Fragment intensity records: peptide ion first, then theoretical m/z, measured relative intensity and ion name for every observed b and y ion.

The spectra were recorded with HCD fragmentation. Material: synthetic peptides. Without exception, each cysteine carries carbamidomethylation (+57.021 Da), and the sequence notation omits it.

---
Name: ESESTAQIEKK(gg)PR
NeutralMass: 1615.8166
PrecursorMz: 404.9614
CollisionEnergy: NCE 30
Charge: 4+
mzs: [175.119, 217.082, 272.172, 321.706, 346.124, 386.227, 442.769, 506.799, 514.310, 542.317, 592.841, 636.357, 642.405, 771.447, 884.531]
intensities: [20, 30, 89, 42, 13, 40, 79, 50, 69, 100, 22, 15, 51, 77, 22]
assignment: ["y1", "b2", "y2", "y4^2+", "b3", "y5^2+", "y6^2+", "y7^2+", "y3", "y8^2+", "y9^2+", "y10^2+", "y4", "y5", "y6"]

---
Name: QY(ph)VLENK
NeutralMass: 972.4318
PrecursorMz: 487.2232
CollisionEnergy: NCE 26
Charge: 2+
mzs: [147.113, 261.156, 372.096, 390.198, 423.194, 471.164, 503.282, 584.248, 602.351, 713.291, 827.333, 845.380]
intensities: [34, 100, 21, 78, 2, 12, 84, 8, 41, 9, 4, 18]
assignment: ["y1", "y2", "b2", "y3", "y6^2+", "b3", "y4", "b4", "y5", "b5", "b6", "y6"]

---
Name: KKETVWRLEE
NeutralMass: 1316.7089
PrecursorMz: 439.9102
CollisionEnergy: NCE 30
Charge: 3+
mzs: [129.102, 148.060, 257.197, 277.103, 293.682, 366.687, 386.240, 386.721, 464.772, 487.287, 521.314, 531.267, 546.288, 585.835, 595.314, 732.367, 831.436]
intensities: [21, 44, 4, 2, 6, 3, 4, 2, 9, 6, 4, 4, 30, 25, 4, 100, 4]
assignment: ["b2^2+", "y1", "b2", "y2", "b5^2+", "y5^2+", "b3", "b6^2+", "b7^2+", "b4", "b8^2+", "y8^2+", "y4", "b9^2+", "y9^2+", "y5", "y6"]

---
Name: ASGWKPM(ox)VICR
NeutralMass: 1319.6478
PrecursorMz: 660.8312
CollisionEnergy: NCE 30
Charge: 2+
mzs: [159.076, 175.119, 335.150, 396.199, 402.177, 448.234, 460.246, 530.272, 547.302, 553.286, 581.797, 625.313, 694.337, 791.390, 919.485, 1146.543]
intensities: [2, 7, 4, 2, 20, 2, 14, 2, 5, 2, 11, 10, 2, 100, 13, 1]
assignment: ["b2", "y1", "y2", "y6^2+", "b4", "y3", "y7^2+", "b5", "y4", "y8^2+", "y9^2+", "y10^2+", "y5", "y6", "y7", "b10"]

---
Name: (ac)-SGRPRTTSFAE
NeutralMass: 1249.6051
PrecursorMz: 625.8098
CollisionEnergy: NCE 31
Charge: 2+
mzs: [148.060, 219.098, 298.667, 343.172, 349.191, 366.166, 399.714, 443.230, 516.765, 532.778, 552.283, 561.289, 596.326, 908.447]
intensities: [37, 41, 8, 40, 5, 7, 4, 14, 21, 4, 47, 100, 4, 52]
assignment: ["y1", "y2", "b5^2+", "b3", "b6^2+", "y3", "b7^2+", "b8^2+", "b9^2+", "y9^2+", "b10^2+", "y10^2+", "b5", "y8"]

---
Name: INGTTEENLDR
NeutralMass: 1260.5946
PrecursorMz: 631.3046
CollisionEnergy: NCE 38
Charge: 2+
mzs: [175.119, 228.134, 285.156, 290.146, 386.203, 403.230, 517.273, 646.315, 745.336, 775.358, 859.379, 876.406, 977.453, 1034.475, 1087.490, 1148.518]
intensities: [100, 32, 13, 17, 6, 12, 40, 50, 1, 43, 4, 63, 17, 60, 1, 30]
assignment: ["y1", "b2", "b3", "y2", "b4", "y3", "y4", "y5", "b7", "y6", "b8", "y7", "y8", "y9", "b10", "y10"]

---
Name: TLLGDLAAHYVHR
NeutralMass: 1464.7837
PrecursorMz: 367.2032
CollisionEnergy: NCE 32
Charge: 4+
mzs: [175.119, 215.139, 287.658, 312.178, 328.223, 356.188, 391.706, 411.246, 427.225, 483.767, 500.271, 541.281, 569.791, 574.310, 711.369, 782.406, 853.443]
intensities: [43, 31, 1, 21, 2, 66, 26, 38, 29, 18, 5, 4, 26, 100, 43, 31, 18]
assignment: ["y1", "b2", "y4^2+", "y2", "b3", "y5^2+", "y6^2+", "y3", "y7^2+", "y8^2+", "b5", "y9^2+", "y10^2+", "y4", "y5", "y6", "y7"]

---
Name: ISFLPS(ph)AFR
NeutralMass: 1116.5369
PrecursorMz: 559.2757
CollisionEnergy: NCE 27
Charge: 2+
mzs: [175.119, 201.123, 322.187, 329.141, 348.192, 385.683, 393.224, 459.218, 461.276, 502.734, 560.223, 657.276, 770.360, 917.428, 1004.460]
intensities: [9, 60, 3, 54, 76, 14, 8, 8, 18, 2, 7, 100, 36, 61, 66]
assignment: ["y1", "b2", "y2", "y5^2+", "b3", "y6^2+", "y3", "y7^2+", "b4", "y8^2+", "y4", "y5", "y6", "y7", "y8"]